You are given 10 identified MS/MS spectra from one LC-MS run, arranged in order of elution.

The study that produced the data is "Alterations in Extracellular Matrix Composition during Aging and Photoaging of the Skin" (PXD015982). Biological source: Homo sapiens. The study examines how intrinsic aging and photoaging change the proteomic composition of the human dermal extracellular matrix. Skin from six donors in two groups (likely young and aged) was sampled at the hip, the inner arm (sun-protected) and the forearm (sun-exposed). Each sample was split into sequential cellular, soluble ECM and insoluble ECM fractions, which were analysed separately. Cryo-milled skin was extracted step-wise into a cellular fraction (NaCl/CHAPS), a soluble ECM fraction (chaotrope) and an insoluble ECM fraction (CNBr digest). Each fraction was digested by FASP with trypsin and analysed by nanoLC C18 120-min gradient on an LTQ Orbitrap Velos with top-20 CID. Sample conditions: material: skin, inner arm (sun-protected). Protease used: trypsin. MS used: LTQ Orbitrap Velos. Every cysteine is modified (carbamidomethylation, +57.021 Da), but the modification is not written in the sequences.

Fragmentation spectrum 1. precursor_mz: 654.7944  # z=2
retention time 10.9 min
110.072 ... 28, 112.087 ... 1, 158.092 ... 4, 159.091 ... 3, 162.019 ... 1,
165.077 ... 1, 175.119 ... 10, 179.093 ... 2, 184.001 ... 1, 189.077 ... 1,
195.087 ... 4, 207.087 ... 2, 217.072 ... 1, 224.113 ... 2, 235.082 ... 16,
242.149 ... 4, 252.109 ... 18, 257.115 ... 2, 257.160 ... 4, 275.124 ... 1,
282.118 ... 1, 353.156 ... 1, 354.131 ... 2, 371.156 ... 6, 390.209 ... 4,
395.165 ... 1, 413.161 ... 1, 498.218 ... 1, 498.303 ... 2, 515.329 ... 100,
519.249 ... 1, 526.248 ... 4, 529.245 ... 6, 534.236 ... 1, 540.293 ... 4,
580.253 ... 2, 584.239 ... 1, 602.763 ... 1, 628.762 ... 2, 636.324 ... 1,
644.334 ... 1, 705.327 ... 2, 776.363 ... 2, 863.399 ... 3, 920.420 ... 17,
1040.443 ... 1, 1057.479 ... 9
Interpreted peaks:
175.119,y1+ +R
390.209,y3+ +QS
519.249,y4+ +E
705.327,y5+ +W
776.363,y6+ +A
863.399,y7+ +S
920.420,y8+ +G
1057.479,y9+ +H
529.245,y9++
252.109,b2+ +NH
158.092,y1-NH3+
1040.443,y9-NH3+
235.082,b2-NH3+
371.156,b3-H2O+
224.113,a2+
195.087,int(HG)
275.124,int(HH)
282.118,int(HGS)
353.156,int(HGSA)
110.072,imm. H
112.087,imm. R-NH3
159.091,imm. W
Rank 1: NHHGSAWEQSR
Match confidence: 0.99
Explained intensity: 49% | Source protein: Filaggrin (FLG, P20930) | Organism: Homo sapiens | Order not shown by the fragments: N1-H2, Q9-S10

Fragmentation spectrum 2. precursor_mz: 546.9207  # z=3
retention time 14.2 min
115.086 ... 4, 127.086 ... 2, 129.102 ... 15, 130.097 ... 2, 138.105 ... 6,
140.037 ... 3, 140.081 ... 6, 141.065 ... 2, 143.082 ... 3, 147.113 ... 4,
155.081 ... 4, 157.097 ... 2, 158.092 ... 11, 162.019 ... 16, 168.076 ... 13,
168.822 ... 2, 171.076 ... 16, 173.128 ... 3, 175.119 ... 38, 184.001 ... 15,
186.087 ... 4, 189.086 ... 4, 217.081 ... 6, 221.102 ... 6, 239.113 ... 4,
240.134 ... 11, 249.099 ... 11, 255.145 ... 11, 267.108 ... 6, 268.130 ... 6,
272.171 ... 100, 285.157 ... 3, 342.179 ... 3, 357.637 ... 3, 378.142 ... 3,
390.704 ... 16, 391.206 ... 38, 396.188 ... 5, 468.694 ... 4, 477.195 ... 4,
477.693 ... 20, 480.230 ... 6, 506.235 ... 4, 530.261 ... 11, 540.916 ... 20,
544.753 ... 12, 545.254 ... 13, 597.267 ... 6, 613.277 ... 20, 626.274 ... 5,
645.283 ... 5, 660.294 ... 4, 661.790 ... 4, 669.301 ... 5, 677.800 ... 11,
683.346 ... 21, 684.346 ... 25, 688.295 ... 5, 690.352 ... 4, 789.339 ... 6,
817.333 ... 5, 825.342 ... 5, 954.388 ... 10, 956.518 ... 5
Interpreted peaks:
175.119,y1+ +R
272.171,y2+ +P
530.261,y4+ +EE
645.283,y5+ +D
480.230,y8++ +ASR
544.753,y9++ +E
613.277,y10++ +H
677.800,y11++ +E
186.087,b2+ +QG
285.157,b3+ +V
255.145,y2-NH3+
168.076,b2-H2O+
268.130,b3-NH3+
396.188,b4-H2O+
158.092,a2+
540.916,parent-H2O+++
129.102,int(GV-CO)
157.097,int(GV)
239.113,int(EH-CO)
249.099,int(EH-H2O)
267.108,int(EH)
545.254,y9++ iso1
Rank 1: QGVEHEASRDEEPR
Match confidence: 0.99
Explained intensity: 50% | Source protein: Ly6/PLAUR domain-containing protein 3 (LYPD3, O95274) | Organism: Homo sapiens | Order not shown by the fragments: Q1-G2, A7-R9

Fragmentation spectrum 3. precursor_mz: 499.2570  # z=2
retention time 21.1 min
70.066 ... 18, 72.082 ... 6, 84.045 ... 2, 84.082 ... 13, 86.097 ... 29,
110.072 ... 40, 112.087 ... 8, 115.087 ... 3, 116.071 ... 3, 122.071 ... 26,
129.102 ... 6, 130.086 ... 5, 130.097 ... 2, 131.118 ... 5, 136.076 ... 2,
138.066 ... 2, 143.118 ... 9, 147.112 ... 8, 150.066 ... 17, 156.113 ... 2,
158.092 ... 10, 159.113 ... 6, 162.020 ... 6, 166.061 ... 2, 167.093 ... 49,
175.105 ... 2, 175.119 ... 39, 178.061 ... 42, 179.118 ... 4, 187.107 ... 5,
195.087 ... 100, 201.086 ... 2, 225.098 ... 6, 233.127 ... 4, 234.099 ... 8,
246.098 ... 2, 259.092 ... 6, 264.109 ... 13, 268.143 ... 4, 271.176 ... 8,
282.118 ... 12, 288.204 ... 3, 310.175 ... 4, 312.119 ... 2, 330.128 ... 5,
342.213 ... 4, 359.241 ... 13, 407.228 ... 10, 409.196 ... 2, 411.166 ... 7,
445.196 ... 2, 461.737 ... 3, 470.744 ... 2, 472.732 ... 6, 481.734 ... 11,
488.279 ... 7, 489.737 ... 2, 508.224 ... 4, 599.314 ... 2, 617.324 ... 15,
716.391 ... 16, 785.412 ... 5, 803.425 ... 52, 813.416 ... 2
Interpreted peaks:
175.119,y1+ +R
288.204,y2+ +L
359.241,y3+ +A
488.279,y4+ +E
617.324,y5+ +E
716.391,y6+ +V
803.425,y7+ +S
470.744,y8++ +H
195.087,b2+ +GH
282.118,b3+ +S
158.092,y1-NH3+
271.176,y2-NH3+
342.213,y3-NH3+
599.314,y5-H2O+
785.412,y7-H2O+
461.737,y8-H2O++
264.109,b3-H2O+
167.093,a2+
159.113,int(SV-CO)
187.107,int(SV)
201.086,int(EA)
225.098,int(HS)
259.092,int(EE)
312.119,int(EEA-H2O)
330.128,int(EEA)
445.196,int(SVEE)
72.082,imm. V
84.045,imm. E-H2O
86.097,imm. L/I
110.072,imm. H
112.087,imm. R-NH3
Rank 1: GHSVEEALR
Match confidence: 0.99
Explained intensity: 66% | Source protein: Epiplakin (EPPK1, P58107) | Organism: Homo sapiens | Order not shown by the fragments: none

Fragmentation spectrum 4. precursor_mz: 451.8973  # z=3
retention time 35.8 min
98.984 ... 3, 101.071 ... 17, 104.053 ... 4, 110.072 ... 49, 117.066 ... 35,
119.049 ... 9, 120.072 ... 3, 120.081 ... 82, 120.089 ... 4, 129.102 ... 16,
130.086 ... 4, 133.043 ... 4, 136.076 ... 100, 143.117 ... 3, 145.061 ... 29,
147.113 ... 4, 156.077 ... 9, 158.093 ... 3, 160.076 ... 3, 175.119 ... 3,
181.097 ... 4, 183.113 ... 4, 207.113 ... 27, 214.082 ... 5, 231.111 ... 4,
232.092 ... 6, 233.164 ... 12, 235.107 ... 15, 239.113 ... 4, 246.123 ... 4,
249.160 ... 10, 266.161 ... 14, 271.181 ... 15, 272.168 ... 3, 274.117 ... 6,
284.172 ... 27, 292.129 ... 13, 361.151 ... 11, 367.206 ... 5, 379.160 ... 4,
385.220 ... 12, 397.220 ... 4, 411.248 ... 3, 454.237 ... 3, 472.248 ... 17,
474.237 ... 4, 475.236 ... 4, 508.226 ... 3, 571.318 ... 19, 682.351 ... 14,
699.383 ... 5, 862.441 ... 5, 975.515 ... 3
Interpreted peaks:
147.113,y1+ +K
284.172,y2+ +H
385.220,y3+ +T
472.248,y4+ +S
571.318,y5+ +V
699.383,y6+ +Q
862.441,y7+ +Y
975.515,y8+ +L
145.061,b2+ +SG
232.092,b3+ +S
379.160,b4+ +F
129.102,y1-H2O+
130.086,y1-NH3+
266.161,y2-H2O+
367.206,y3-H2O+
454.237,y4-H2O+
682.351,y6-NH3+
214.082,b3-H2O+
361.151,b4-H2O+
474.237,b5-H2O+
117.066,a2+
207.113,int(SF-CO)
235.107,int(SF)
239.113,int(TH)
292.129,int(YQ)
101.071,imm. Q
110.072,imm. H
120.081,imm. F
136.076,imm. Y
Rank 1: SGSFLYQVSTHK
Match confidence: 0.99
Explained intensity: 81% | Source protein: Filaggrin (FLG, P20930) | Organism: Homo sapiens | Order not shown by the fragments: S1-G2

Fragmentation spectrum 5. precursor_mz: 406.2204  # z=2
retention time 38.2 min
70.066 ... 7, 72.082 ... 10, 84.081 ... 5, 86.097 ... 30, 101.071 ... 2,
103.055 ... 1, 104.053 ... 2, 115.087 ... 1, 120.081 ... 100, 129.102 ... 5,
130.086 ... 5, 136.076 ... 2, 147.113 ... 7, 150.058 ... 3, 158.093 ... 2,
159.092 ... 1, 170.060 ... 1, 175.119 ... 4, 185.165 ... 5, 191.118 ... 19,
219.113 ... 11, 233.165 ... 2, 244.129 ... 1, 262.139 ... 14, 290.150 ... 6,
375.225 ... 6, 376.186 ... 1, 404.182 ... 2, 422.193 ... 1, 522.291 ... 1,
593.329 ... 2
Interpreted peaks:
147.113,y1+ +K
262.139,y2+ +D
375.225,y3+ +I
522.291,y4+ +F
593.329,y5+ +A
219.113,b2+ +FA
290.150,b3+ +A
129.102,y1-H2O+
130.086,y1-NH3+
244.129,y2-H2O+
191.118,a2+
376.186,int(FID)
84.081,imm. K-NH3
86.097,imm. L/I
120.081,imm. F
Rank 1: FAAFIDK
Match confidence: 0.99
Explained intensity: 82% | Order not shown by the fragments: F1-A2

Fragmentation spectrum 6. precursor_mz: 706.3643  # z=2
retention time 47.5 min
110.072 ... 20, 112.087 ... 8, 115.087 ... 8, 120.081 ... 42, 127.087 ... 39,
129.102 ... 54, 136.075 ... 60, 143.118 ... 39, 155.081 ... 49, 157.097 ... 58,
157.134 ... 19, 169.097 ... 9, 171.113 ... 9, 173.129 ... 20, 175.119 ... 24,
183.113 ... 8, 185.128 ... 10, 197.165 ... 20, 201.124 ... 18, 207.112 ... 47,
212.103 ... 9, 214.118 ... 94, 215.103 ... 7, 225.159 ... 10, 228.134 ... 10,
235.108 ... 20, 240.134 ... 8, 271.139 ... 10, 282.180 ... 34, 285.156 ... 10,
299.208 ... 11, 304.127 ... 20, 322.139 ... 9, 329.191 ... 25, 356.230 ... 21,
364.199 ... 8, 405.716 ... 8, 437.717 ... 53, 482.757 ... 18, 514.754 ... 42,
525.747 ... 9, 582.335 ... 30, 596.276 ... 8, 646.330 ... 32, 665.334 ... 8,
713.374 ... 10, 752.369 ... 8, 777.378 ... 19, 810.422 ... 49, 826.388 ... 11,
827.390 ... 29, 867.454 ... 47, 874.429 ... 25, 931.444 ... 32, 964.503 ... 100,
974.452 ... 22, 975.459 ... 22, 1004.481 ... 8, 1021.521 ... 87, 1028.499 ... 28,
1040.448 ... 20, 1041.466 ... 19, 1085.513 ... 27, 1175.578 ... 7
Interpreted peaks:
175.119,y1+ +R
329.191,y3+ +GP
646.330,y6+ +GLM(ox)
777.378,y7+ +M
874.429,y8+ +P
437.717,y8++
931.444,y9+ +G
1028.499,y10+ +P
514.754,y10++
1085.513,y11+ +G
157.097,b2+ +GV
214.118,b3+ +G
582.335,y6-CH4SO+
713.374,y7-CH4SO+
405.716,y8-CH4SO++
867.454,y9-CH4SO+
964.503,y10-CH4SO+
482.757,y10-CH4SO++
1021.521,y11-CH4SO+
129.102,a2+
212.103,int(GPG)
228.134,int(GLG)
112.087,imm. R-NH3
Rank 1: GVGLGPGPMGLM(ox)GPR
Match confidence: 0.95
Explained intensity: 51% | Source protein: Collagen alpha-2(I) chain (COL1A2, P08123) | Organism: Homo sapiens | Order not shown by the fragments: G1-V2, G10-M12, G13-P14

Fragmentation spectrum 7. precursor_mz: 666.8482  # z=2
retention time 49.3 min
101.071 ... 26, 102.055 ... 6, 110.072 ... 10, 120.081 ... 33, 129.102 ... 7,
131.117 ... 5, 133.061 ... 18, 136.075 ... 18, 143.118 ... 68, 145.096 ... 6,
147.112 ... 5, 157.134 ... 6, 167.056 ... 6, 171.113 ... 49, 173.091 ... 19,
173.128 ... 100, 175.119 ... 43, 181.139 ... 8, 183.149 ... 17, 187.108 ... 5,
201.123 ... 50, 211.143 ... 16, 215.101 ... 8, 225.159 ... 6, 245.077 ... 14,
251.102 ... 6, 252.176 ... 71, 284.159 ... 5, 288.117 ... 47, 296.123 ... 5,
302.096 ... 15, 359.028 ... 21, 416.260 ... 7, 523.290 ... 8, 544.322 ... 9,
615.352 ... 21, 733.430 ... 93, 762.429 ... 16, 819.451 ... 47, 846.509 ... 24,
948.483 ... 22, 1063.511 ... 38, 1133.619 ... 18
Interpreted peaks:
175.119,y1+ +R
416.260,y3+ +QL
544.322,y4+ +Q
615.352,y5+ +A
762.429,y6+ +F
819.451,y7+ +G
948.483,y8+ +E
1063.511,y9+ +D
171.113,b2+ +GL
143.118,a2+
302.096,int(DEG)
101.071,imm. Q
102.055,imm. E
120.081,imm. F
Rank 1: GLVDEGFAQQLR
Match confidence: 0.99
Explained intensity: 39% | Source protein: Isoform 3 of Dystonin (DST, Q03001-3) | Organism: Homo sapiens | Order not shown by the fragments: G1-L2, Q10-L11

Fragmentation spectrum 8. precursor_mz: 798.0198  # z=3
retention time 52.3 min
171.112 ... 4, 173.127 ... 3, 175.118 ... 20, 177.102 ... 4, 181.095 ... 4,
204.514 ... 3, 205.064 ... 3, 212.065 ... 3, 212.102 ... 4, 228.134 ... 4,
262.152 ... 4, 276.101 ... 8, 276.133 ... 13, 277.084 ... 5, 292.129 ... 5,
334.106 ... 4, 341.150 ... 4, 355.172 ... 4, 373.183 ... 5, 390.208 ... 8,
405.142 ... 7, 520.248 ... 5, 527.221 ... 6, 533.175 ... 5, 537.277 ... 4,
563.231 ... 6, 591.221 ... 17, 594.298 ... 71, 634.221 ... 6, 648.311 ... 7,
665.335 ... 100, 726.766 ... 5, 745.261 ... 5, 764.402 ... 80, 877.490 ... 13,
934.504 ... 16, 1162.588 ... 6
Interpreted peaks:
175.118,y1+ +R
262.152,y2+ +S
390.208,y3+ +Q
537.277,y4+ +F
594.298,y5+ +G
665.335,y6+ +A
764.402,y7+ +V
877.490,y8+ +L
934.504,y9+ +G
1162.588,y11+ +NN
276.101,b3+ +AGM(ox)
405.142,b4+ +E
591.221,b5+ +W
373.183,y3-NH3+
520.248,y4-NH3+
648.311,y6-NH3+
212.102,b3-CH4SO+
527.221,b5-CH4SO+
171.112,int(GL)
205.064,int(GM(ox))
228.134,int(VAG)
276.133,int(FQ)
277.084,int(M(ox)E)
292.129,int(YQ)
334.106,int(GM(ox)E)
Rank 1: AGM(ox)EWYQTCSNNGLVAGFQSR
Match confidence: 0.99
Explained intensity: 89% | Source protein: Dermatopontin (DPT, Q07507) | Organism: Homo sapiens | Order not shown by the fragments: A1-M3, Y6-S10

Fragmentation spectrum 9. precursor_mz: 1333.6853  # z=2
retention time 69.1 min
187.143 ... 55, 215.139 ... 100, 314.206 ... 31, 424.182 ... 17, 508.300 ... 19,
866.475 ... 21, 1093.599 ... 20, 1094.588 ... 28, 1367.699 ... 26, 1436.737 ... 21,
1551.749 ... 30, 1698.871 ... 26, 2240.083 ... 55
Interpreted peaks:
866.475,y8+
1093.599,y10+ +VQ
1436.737,y13+ +LDD
2240.083,y21+
215.139,b2+ +TL
314.206,b3+ +V
187.143,a2+
Rank 1: TLVLPGSQTAFDLDDVQAGLSYTVR
Match confidence: 0.90
Explained intensity: 68% | Source protein: Collagen alpha-1(VII) chain (COL7A1, Q02388) | Organism: Homo sapiens | Order not shown by the fragments: T1-L2, P5-D12, L13-D15, V16-Q17, A18-R25

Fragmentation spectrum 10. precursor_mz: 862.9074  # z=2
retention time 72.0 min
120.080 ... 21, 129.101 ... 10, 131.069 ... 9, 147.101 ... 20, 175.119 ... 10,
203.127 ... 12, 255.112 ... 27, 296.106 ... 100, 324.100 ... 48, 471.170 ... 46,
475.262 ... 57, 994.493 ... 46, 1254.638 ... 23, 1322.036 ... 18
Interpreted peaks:
175.119,y1+ +R
475.262,y4+ +TAQ
994.493,y9+
1254.638,y11+ +FL
324.100,b2+ +CY
471.170,b3+ +F
296.106,a2+
120.080,imm. F
Rank 1: CYFFLSAFVDTAQR
Match confidence: 0.90
Explained intensity: 78% | Source protein: Bleomycin hydrolase (BLMH, Q13867) | Organism: Homo sapiens | Order not shown by the fragments: C1-Y2, F4-L5, S6-D10, T11-Q13